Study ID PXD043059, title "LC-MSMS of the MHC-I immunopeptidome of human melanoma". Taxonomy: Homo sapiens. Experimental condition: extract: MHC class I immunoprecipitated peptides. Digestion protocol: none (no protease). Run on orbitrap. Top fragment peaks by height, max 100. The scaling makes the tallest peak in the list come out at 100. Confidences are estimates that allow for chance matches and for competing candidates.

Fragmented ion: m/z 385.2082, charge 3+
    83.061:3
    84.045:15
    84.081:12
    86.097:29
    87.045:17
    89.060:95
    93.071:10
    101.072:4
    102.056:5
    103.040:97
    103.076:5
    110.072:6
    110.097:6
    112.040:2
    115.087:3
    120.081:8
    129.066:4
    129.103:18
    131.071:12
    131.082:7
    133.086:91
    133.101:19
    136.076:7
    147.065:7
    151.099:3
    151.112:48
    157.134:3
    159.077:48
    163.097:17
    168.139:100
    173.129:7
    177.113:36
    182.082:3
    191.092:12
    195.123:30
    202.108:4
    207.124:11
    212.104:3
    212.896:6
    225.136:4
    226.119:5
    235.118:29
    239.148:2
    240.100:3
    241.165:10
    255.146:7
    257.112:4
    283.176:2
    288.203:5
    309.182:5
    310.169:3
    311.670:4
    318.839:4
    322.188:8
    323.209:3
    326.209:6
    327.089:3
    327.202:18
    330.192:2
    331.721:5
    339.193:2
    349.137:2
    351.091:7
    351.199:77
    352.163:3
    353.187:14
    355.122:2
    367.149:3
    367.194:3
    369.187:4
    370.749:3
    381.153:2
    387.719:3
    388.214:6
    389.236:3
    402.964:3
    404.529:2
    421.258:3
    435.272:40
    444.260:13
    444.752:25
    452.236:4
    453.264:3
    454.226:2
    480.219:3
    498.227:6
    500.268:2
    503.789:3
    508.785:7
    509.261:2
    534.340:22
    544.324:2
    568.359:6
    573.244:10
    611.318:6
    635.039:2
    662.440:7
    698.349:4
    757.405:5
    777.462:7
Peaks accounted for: 435.272 (y3), 86.097 (L/I immonium), 444.752 (y7-NH3^2+), 534.340 (y4), 84.045 (Q-NH3 immonium), 444.260 (y7-H2O^2+), 84.081 (K-NH3 immonium), 120.081 (F immonium), 662.440 (y5), 777.462 (y6), 331.721 (y5^2+), 288.203 (y2), 101.072 (Q immonium), 453.264 (y7^2+), 389.236 (y6^2+), 503.789 (y8^2+), 323.209 (y5-NH3^2+)
Top candidate: M(ox)TQDKVFRL
Certainty: strong
Chemical formula: C50H84N14O15S
Monoisotopic mass: 1152.5961 Da
Mass error: +5.7 ppm
Protein: Plexin-B2 (PLXNB2, O15031)
Position in protein: 456-464
Organism: Homo sapiens
Measured neutral mass: 1152.603 Da
Stretches of unproven order: R8-L9